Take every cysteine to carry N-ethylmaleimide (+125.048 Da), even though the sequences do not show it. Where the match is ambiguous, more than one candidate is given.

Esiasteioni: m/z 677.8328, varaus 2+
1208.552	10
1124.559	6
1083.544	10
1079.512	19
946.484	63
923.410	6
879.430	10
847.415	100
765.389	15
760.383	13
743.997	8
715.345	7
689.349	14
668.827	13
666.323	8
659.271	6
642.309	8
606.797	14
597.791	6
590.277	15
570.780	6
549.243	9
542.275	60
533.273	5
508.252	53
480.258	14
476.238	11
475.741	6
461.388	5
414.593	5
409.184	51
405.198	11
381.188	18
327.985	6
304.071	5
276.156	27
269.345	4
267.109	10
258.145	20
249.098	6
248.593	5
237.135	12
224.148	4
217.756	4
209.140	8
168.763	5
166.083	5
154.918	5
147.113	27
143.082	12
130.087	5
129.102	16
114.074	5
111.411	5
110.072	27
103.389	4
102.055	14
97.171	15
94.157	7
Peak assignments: 147.113 = y1, 276.156 = y2, 405.198 = y3, 476.238 = y4, 590.277 = y5, 689.349 = y6, 760.383 = y7, 847.415 = y8, 946.484 = y9, 1083.544 = y10, 542.275 = y10++, 606.797 = y11++, 642.309 = y12++, 143.082 = b2, 409.184 = b4, 508.252 = b5, 666.323 = b7, 765.389 = b8, 879.430 = b9, 475.741 = b10++, 1079.512 = b11, 1208.552 = b12, 129.102 = y1-H2O, 130.087 = y1-NH3, 258.145 = y2-H2O, 533.273 = y10-H2O++, 597.791 = y11-H2O++, 381.188 = a4, 480.258 = a5, 668.827 = precursor-H2O++, 209.140 = int. HV-CO, 237.135 = int. HV, 249.098 = int. EH-H2O, 267.109 = int. EH, 102.055 = imm(E), 110.072 = imm(H)
Top hit: AAEHVSAVNAEEK, probability 0.99
Modified residues: none
Backbone bonds with an ion: 12 of 12
From protein: Kinesin heavy chain (Khc, P17210)
Protein's organism: Drosophila melanogaster
Precursor neutral mass: 1353.651 Da
Stretches of unproven order: none

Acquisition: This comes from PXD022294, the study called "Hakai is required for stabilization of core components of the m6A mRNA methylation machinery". In terms of species, the sample is from Drosophila melanogaster. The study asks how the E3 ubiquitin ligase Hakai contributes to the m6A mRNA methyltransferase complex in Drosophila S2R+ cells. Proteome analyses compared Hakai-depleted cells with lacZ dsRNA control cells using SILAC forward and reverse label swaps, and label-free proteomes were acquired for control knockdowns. Experimental condition: strain: S2R+; material: cells; genotype: control knockdown (lacZ dsRNA). Proteins were subjected to digestion with trypsin. Note that the data were acquired on Q Exactive Plus with HCD fragmentation.